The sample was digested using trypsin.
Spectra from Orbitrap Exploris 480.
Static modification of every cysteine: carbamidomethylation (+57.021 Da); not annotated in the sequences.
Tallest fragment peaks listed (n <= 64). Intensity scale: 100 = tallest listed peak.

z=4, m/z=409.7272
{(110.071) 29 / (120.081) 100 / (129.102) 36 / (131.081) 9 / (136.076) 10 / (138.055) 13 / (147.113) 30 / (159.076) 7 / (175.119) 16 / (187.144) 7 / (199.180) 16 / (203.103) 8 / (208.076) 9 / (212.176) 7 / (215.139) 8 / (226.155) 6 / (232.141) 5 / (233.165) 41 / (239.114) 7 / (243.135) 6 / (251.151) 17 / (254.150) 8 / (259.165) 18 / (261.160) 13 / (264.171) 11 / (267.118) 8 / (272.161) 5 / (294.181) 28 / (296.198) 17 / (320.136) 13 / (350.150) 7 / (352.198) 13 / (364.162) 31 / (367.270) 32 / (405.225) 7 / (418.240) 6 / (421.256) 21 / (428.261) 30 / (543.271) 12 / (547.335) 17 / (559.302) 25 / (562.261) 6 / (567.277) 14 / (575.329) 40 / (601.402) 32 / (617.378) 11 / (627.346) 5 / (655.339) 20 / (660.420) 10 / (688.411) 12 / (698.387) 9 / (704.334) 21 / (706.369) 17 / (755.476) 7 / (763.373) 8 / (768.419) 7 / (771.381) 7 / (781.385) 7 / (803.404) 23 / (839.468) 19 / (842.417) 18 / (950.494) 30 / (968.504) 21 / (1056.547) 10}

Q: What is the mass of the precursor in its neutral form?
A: 1634.880 Da = 4 × (m/z − 1.00728).

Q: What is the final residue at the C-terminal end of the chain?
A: K, lysine.

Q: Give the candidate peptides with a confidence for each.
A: IHTPLGTIVHTGDFK (99%)

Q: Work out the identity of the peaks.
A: immonium F (120.081), y1-H2O (129.102), y1 (147.113), immonium H (110.071), y2 (294.181), y7 (803.404), y6 (704.334), b2 (251.151), y5 (567.277), b3 (352.198), y10-H2O (1056.547), internal LGT-H2O (254.150), precursor-H2O++++ (405.225), internal LGT (272.161)

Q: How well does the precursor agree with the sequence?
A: m/z (calc) = 409.7268; error = +1.0 ppm.

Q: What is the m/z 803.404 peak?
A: The signal at m/z 803.404 corresponds to y7, namely the last 7 residues (VHTGDFK), charge 1+.